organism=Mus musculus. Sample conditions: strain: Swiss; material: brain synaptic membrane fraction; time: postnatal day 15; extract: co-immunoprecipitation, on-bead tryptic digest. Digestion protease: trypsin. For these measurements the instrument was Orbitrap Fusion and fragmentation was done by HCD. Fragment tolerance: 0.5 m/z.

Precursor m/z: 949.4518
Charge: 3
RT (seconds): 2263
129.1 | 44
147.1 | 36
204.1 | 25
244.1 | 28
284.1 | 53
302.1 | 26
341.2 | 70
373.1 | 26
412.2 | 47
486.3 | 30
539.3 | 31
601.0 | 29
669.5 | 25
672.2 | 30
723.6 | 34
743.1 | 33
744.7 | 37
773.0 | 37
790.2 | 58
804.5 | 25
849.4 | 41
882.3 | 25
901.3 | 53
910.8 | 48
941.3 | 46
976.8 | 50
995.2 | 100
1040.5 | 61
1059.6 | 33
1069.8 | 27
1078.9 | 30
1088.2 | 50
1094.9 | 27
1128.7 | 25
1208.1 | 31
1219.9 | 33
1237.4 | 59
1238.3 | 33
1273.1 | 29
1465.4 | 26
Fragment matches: y(1) +K at 147.1 | y(2) +P at 244.1 | y(3) +P at 341.2 | y(4) +A at 412.2 | y(10) at 1040.5 | y(15)++ at 790.2 | y(19)++ at 995.2 | y(21)++ +AD at 1088.2 | y(24)++ +GNQ at 1237.4 | y(25)++ +A at 1273.1 | b(3) +DSV at 302.1 | b(4) +A at 373.1 | b(7) +GNQ at 672.2 | y(1)-H2O at 129.1 | y(21)-H2O++ at 1078.9 | b(3)-H2O at 284.1 | y(17)++ or y(26)+++ at 882.3
Hits:
1. DSVAGNQADPQGQPLLSKPGDEDDAPPK (90%)
Modified residues: none
Calculated mass: 2845.3366 Da
Precursor mass error: -1.1 ppm
Bond coverage: 10 of 27
Protein match: AT-rich interactive domain-containing protein 1B (Arid1b, E9Q4N7)
Organism: Mus musculus
Observed mass: 2845.334 Da
Order taken from the database: D1-V3, G5-Q7, A8-D9, P10-Q13, P14-K18, P19-D24